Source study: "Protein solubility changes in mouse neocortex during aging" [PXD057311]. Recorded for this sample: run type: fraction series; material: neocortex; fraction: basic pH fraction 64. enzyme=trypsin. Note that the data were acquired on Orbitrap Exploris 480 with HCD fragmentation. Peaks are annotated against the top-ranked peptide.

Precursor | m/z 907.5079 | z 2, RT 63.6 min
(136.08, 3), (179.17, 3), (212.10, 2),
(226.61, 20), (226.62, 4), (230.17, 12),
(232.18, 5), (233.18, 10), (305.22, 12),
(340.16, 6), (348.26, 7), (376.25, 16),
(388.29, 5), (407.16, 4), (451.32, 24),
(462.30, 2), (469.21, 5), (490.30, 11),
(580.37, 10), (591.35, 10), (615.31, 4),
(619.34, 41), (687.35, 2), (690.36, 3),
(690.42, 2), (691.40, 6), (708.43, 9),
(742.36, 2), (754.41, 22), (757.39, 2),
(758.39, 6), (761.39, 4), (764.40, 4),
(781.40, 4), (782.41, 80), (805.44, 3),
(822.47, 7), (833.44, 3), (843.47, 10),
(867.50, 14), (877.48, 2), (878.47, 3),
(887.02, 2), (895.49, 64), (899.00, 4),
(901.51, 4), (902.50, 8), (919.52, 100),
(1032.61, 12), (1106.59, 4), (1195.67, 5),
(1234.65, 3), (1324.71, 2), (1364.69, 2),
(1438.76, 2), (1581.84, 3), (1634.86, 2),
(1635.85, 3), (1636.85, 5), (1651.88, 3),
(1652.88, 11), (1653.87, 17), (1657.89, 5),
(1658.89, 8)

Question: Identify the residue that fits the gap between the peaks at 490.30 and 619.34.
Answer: They sit 129.04 apart, and that matches glutamate (E) (residue mass 129.04).

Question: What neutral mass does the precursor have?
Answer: Multiplying (m/z − 1.00728) by 2 gives a neutral mass of 1813.001 Da.

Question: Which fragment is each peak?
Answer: 451.32 is y1 +K[+304.2071], 580.37 is y2 +E, 708.43 is y3 +Q, 822.47 is y4 +N, 919.52 is y5 +P, 1032.61 is y6 +L, 1195.67 is y7 +Y, 1324.71 is y8 +E, 1438.76 is y9 +N, 376.25 is b1 +[+304.2071]-A, 490.30 is b2 +N, 619.34 is b3 +E, 782.41 is b4 +Y, 895.49 is b5 +L, 1106.59 is b7 +PN, 1234.65 is b8 +Q, 690.42 is y3-H2O, 691.40 is y3-NH3, 805.44 is y4-NH3, 901.51 is y5-H2O, 902.50 is y5-NH3, 764.40 is b4-H2O, 877.48 is b5-H2O, 878.47 is b5-NH3, 348.26 is a1, 462.30 is a2, 591.35 is a3, 754.41 is a4, 867.50 is a5, 899.00 is precursor-NH3^2+, 212.10 is internal-PN, 340.16 is internal-PNQ, 407.16 is internal-NEY, 469.21 is internal-PNQE, 136.08 is Imm-Y, 305.22 is whole tag

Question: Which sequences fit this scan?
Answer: [+304.2071]-ANEYLPNQEK[+304.2071]
Chance of being right: 0.99
Could also be: none in contention

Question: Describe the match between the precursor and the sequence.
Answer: The calculated m/z comes out at 907.5006, for an error of +8.0 ppm.

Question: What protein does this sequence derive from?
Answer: FERM, ARHGEF and pleckstrin domain-containing protein 2 (Farp2, Q91VS8), residues 186 to 195.